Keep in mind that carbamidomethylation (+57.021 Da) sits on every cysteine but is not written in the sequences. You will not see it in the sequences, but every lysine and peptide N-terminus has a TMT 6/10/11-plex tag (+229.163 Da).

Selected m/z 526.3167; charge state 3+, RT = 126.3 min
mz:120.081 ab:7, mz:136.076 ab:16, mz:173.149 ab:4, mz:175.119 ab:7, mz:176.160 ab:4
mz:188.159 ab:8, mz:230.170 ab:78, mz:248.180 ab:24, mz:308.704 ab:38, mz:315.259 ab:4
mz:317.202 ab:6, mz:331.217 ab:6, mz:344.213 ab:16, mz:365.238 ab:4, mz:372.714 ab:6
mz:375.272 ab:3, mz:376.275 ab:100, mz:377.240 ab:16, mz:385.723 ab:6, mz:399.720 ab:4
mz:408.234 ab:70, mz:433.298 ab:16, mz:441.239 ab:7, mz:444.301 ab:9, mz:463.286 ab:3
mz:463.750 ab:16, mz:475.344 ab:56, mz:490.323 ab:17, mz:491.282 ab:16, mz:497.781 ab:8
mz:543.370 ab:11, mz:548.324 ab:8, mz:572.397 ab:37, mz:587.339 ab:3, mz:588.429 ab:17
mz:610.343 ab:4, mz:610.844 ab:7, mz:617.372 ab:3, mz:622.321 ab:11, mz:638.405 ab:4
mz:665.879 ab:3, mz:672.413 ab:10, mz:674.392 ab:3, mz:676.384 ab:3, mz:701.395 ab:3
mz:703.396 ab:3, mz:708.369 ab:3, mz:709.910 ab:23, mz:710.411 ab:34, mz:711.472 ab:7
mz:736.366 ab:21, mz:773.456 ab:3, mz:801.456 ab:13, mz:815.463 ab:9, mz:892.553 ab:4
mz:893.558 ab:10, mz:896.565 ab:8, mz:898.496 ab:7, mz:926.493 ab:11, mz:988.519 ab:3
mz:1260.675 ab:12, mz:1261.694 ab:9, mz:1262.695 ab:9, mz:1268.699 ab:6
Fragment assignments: 120.081: Imm-F; 230.170: whole tag; 344.213: b1; 376.275: y1; 463.286: a2; 475.344: y2; 491.282: b2; 572.397: y3; 617.372: y8 2+; 622.321: b3; 708.369: a4; 711.472: y4-NH3; 736.366: b4; 988.519: b6-NH3
Assignment: NFMNIRPVK
Confidence: very high, 99%
Next best: -
Modifications: only the fixed ones
Formula: C66[13C]8H123N17[15N]2O16S
Calculated monoisotopic mass: 1575.9325 Da
Matched intensity: 40%
Protein match: 2'-5'-oligoadenylate synthase 3 (OAS3, Q9Y6K5)
Residues: 589-597
Protein's organism: Homo sapiens
Observed mass: 1575.928 Da
Order taken from the database: I5-R6

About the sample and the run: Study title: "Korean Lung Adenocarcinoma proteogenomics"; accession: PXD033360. Taxonomy: Homo sapiens. Conditions of this sample: material: lung tissue; clinical group: never-smoker lung adenocarcinoma without EGFR or ALK alteration; extract: tryptic peptides, high-pH reversed-phase fraction, global proteome; fraction: 4. The peptides come from proteins digested with trypsin. Fragmentation: HCD; instrument: Q Exactive.